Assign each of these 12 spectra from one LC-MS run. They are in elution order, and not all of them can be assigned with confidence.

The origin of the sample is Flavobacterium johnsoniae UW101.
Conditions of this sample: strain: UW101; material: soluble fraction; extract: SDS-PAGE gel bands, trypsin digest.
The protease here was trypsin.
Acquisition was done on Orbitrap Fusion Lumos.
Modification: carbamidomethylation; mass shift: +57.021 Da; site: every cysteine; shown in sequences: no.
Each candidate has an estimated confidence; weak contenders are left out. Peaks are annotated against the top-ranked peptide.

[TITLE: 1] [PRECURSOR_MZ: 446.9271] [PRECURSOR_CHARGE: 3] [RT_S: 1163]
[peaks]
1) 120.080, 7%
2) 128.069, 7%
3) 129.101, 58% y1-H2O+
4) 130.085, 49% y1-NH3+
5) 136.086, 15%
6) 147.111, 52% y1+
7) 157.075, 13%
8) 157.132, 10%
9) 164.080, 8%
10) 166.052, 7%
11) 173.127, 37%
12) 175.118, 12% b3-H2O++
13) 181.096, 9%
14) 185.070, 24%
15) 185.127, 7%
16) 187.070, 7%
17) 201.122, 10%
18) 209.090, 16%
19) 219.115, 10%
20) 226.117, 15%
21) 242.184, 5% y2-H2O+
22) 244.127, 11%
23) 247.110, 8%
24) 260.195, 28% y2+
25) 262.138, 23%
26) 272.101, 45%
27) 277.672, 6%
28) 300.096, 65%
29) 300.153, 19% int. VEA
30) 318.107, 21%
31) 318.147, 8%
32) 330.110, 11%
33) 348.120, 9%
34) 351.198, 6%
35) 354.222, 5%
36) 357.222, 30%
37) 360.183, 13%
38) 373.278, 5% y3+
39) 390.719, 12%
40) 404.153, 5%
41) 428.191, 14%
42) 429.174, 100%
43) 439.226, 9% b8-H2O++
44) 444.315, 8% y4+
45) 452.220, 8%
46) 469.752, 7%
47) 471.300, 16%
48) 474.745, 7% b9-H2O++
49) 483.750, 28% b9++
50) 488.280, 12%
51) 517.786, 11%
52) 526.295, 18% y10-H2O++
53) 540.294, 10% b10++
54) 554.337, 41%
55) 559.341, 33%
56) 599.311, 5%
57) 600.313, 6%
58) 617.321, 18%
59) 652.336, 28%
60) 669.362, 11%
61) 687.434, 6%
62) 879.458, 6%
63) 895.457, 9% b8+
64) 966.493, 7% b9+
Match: LRPDANVEALLK
Confidence: 0.60
Neutral mass: 1337.759 Da

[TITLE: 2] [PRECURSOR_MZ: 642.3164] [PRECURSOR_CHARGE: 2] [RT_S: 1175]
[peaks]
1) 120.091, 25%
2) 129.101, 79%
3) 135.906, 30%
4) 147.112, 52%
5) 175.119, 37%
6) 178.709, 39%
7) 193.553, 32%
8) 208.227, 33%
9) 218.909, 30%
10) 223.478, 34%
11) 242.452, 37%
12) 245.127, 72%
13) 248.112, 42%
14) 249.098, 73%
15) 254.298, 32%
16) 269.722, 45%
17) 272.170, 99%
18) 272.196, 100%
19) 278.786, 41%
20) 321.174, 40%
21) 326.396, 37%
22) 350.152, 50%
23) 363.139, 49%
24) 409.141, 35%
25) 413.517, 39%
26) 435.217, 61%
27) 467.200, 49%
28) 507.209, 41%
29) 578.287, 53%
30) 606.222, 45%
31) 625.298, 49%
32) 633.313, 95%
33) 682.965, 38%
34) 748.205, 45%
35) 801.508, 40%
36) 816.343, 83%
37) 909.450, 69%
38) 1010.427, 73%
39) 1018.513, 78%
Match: no reliable match
Neutral mass: 1282.618 Da

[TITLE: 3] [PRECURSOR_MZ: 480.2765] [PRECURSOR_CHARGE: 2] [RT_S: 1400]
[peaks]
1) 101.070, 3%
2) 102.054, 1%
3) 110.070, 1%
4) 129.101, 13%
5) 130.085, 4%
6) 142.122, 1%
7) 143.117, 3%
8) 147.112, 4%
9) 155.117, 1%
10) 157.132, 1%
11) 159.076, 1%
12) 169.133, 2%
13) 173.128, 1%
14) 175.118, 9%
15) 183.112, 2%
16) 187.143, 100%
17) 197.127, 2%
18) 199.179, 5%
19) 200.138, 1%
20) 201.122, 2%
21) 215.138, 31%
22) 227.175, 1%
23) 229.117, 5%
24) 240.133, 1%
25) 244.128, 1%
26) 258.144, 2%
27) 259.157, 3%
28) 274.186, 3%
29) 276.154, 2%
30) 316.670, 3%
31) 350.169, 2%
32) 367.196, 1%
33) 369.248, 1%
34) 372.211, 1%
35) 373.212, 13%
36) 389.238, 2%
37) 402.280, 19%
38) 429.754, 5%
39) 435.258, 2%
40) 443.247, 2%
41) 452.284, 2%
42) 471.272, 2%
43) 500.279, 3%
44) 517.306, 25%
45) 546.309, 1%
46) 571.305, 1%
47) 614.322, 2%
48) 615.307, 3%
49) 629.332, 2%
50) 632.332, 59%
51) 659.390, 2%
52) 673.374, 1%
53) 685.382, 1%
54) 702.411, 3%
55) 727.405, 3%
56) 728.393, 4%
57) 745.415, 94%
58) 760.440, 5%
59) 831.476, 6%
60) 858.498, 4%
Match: no reliable match
Neutral mass: 958.538 Da

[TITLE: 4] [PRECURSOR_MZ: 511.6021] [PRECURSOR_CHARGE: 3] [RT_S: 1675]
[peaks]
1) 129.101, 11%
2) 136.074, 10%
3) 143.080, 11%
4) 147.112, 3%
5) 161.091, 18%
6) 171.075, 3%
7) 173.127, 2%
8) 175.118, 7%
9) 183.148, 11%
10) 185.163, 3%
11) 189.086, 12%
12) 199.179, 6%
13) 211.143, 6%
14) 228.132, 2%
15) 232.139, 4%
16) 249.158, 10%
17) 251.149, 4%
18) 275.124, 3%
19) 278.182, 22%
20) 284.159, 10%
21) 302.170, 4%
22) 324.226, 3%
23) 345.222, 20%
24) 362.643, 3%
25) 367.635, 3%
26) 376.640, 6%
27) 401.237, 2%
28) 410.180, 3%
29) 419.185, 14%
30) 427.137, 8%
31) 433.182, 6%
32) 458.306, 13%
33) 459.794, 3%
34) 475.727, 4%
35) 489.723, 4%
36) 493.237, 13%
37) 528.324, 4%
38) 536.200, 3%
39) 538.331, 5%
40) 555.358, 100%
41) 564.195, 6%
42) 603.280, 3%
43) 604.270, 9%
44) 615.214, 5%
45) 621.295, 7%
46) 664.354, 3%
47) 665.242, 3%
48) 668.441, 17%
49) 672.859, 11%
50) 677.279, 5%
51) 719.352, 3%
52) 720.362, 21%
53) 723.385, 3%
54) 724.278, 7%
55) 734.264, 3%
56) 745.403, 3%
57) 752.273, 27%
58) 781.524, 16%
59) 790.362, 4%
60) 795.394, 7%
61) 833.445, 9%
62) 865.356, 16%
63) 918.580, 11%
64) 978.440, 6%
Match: unidentified
Neutral mass: 1531.784 Da

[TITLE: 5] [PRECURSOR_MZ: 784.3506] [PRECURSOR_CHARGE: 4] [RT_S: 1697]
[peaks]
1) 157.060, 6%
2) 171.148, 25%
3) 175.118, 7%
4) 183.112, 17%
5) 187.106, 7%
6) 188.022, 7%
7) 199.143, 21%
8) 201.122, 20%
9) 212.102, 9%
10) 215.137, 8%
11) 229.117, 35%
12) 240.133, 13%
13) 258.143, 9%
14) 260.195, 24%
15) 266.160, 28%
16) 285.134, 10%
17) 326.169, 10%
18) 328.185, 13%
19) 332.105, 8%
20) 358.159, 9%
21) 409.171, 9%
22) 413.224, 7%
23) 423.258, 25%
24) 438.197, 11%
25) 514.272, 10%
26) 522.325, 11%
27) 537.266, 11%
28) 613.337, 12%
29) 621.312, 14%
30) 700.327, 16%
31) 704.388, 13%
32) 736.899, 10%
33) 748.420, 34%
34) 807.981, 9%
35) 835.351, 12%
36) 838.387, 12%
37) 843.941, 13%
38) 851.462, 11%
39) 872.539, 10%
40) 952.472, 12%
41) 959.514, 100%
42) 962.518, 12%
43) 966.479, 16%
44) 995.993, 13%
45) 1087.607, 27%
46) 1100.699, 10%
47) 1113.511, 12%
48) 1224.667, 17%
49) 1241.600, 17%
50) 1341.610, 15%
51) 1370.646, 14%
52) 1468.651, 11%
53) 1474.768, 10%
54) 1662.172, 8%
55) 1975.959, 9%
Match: no peptide assigned
Neutral mass: 3133.373 Da

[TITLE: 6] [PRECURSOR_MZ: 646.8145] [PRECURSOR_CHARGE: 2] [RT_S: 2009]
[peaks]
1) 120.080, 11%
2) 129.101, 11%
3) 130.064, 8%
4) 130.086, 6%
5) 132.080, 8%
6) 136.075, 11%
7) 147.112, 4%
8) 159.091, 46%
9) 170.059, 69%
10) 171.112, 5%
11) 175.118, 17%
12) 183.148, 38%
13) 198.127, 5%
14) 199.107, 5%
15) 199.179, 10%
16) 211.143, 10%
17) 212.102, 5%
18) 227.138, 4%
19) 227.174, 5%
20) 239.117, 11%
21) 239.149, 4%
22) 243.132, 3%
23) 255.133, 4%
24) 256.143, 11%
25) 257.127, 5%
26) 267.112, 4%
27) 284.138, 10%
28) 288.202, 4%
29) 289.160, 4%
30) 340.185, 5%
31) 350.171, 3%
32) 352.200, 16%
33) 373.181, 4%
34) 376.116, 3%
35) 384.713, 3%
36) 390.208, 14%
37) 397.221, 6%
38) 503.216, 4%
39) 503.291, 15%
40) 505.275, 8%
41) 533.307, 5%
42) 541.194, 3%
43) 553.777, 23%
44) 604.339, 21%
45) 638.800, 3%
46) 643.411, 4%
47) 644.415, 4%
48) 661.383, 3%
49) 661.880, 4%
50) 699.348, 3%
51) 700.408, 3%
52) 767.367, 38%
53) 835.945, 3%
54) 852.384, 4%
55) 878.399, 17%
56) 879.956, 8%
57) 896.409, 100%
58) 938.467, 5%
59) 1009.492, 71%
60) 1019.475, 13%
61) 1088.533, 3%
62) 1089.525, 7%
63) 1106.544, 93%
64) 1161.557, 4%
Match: not identified
Neutral mass: 1291.614 Da

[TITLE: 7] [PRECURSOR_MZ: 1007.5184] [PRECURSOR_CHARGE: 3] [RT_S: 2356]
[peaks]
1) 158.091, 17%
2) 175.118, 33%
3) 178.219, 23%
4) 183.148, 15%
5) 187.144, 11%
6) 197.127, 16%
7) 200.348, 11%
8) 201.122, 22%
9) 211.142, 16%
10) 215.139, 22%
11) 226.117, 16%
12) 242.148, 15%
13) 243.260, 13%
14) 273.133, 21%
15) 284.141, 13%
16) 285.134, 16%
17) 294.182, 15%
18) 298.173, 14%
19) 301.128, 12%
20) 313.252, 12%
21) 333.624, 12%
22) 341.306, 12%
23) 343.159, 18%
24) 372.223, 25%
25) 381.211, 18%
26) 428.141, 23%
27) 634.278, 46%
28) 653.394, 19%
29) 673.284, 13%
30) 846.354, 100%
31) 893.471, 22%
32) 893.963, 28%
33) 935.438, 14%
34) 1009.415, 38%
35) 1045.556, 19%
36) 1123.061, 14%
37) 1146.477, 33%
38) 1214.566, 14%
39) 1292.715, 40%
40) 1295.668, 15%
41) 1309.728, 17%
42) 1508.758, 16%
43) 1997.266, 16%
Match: unassigned
Neutral mass: 3019.533 Da

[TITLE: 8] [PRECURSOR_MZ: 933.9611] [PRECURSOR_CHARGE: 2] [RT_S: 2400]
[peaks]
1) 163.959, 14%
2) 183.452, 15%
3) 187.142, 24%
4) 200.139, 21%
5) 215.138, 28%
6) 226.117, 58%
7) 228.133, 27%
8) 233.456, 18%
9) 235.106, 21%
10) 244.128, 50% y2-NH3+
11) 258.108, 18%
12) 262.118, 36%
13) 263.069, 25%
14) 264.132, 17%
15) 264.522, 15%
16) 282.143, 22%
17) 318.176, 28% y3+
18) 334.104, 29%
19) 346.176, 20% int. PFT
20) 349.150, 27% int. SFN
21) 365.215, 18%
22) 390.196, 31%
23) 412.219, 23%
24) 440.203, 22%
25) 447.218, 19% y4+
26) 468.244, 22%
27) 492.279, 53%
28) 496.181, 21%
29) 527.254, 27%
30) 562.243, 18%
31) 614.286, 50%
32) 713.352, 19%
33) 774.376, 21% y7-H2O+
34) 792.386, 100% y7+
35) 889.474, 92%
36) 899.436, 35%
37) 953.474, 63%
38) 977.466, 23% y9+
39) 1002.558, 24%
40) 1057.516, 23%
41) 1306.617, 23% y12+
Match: VSFNLTLDNAPFTEGNK
Confidence: 0.80
Neutral mass: 1865.908 Da

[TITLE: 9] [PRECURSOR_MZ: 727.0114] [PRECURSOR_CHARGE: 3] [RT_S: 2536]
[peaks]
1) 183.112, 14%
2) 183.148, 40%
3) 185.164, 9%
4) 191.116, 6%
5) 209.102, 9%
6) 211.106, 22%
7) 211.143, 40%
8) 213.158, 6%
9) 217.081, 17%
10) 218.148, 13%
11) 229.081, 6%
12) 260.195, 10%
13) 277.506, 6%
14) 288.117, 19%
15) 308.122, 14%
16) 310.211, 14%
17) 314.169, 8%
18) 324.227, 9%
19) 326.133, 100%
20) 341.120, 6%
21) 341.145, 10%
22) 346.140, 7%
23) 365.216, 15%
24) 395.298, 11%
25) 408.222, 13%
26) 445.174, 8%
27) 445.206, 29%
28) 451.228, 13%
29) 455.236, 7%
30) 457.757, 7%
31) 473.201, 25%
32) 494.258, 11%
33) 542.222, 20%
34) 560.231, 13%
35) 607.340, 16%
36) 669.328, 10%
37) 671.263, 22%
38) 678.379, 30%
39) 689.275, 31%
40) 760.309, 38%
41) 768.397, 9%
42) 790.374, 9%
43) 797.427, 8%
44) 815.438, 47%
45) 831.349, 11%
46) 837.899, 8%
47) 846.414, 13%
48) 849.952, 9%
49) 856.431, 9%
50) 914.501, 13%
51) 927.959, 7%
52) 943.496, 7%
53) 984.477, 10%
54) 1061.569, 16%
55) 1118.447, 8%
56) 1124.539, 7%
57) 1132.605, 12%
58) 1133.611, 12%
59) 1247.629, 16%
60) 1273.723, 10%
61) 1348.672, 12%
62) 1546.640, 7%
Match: not identified
Neutral mass: 2178.012 Da

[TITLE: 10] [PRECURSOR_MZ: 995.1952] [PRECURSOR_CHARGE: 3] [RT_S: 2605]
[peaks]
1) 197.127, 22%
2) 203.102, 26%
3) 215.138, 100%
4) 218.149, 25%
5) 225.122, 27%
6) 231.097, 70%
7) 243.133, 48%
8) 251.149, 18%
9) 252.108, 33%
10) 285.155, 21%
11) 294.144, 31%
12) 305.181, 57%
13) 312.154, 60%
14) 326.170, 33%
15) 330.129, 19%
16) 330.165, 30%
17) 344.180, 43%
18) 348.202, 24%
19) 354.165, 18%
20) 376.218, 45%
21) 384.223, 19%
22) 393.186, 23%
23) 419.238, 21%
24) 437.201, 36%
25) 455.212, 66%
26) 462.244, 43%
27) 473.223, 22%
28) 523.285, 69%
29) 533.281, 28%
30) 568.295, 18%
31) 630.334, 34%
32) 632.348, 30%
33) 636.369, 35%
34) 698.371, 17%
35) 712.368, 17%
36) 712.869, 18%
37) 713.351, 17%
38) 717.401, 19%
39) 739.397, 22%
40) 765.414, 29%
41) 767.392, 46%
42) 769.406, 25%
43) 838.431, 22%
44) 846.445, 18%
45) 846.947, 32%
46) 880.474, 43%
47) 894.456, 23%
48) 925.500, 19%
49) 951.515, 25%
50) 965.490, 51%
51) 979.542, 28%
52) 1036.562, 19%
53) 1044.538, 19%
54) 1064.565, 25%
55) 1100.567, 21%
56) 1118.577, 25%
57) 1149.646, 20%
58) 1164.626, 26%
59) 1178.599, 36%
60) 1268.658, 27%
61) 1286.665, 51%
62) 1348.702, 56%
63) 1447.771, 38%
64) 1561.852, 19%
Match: no reliable match
Neutral mass: 2982.564 Da

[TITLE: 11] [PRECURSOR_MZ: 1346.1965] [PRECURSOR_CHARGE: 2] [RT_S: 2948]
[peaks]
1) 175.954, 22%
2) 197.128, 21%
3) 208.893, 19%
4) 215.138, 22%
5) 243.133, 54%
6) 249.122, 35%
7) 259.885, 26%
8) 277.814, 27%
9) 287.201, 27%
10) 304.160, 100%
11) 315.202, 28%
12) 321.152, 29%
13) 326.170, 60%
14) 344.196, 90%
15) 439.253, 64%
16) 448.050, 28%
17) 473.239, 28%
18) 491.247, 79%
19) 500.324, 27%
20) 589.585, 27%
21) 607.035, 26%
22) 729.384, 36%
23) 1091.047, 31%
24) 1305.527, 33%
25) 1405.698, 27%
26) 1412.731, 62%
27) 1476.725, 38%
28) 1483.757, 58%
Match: unknown
Neutral mass: 2690.378 Da

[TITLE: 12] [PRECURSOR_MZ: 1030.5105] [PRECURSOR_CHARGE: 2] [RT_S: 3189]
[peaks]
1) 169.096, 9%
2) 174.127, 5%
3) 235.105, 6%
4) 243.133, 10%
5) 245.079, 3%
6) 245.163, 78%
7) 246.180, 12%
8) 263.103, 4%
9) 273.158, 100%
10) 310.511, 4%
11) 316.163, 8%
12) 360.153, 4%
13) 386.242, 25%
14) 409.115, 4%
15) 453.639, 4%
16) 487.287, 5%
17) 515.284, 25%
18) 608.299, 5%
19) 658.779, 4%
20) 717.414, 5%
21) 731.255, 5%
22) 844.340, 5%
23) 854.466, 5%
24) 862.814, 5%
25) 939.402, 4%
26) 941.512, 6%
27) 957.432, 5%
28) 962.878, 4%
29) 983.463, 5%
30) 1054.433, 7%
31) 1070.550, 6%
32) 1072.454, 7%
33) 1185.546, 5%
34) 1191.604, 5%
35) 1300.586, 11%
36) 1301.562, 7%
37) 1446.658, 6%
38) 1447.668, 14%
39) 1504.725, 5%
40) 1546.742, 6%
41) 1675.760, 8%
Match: no reliable match
Neutral mass: 2059.006 Da